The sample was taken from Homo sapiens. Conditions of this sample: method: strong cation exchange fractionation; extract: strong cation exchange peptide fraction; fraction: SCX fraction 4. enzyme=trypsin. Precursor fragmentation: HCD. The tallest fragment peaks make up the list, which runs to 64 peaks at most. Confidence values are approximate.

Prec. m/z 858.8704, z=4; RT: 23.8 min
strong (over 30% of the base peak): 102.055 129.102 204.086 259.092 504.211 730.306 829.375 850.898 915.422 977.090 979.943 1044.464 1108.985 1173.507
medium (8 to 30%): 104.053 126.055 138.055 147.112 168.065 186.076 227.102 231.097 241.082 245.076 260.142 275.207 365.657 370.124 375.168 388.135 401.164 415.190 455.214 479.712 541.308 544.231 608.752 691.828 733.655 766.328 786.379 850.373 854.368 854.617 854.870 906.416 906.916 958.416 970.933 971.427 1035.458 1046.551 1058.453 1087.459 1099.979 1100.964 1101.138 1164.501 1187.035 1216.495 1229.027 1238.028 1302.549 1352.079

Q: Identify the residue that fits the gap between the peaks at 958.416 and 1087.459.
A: The spacing of 129.043 matches glutamate (E), whose residue mass is 129.043.

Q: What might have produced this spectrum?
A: MKDEPEVEEEEEEEEEEEKEKEEHEKK
Probability: 99%

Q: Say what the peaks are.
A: 102.055 is Imm-E; 104.053 is Imm-M; 129.102 is y1-H2O; 147.112 is y1; 227.102 is int EP; 231.097 is int EE-CO; 241.082 is int EE-H2O; 245.076 is int DE; 259.092 is int EE; 260.142 is b2; 275.207 is y2; 365.657 is b6++; 370.124 is int EEE-H2O; 375.168 is b3; 388.135 is int EEE; 415.190 is b7++; 455.214 is int EPEV; 479.712 is b8++; 504.211 is b4; 541.308 is y4; 544.231 is b9++; 608.752 is b10++; 730.306 is b6; 786.379 is y12++; 829.375 is b7; 850.898 is y13++; 854.368 is precursor-H2O++++; 854.617 is precursor-NH3++++; 854.870 is precursor-NH3++++ isotope; 906.416 is y14-H2O++; 906.916 is y14-NH3++; 915.422 is y14++; 958.416 is b8; 970.933 is y15-H2O++; 971.427 is y15-NH3++; 977.090 is y23+++; 979.943 is y15++; 1035.458 is y16-H2O++; 1044.464 is y16++; 1058.453 is y25+++; 1087.459 is b9; 1099.979 is y17-H2O++; 1101.138 is y26+++; 1108.985 is y17++; 1164.501 is y18-H2O++; 1173.507 is y18++; 1216.495 is b10; 1229.027 is y19-H2O++; 1238.028 is y19++; 1302.549 is y20++; 1352.079 is y21++

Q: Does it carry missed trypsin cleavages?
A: Count: 4. Location: after K2, K19, K21 and K26.

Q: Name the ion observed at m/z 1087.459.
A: At m/z 1087.459: b9, corresponding to the first 9 residues (MKDEPEVEE), charge 1+.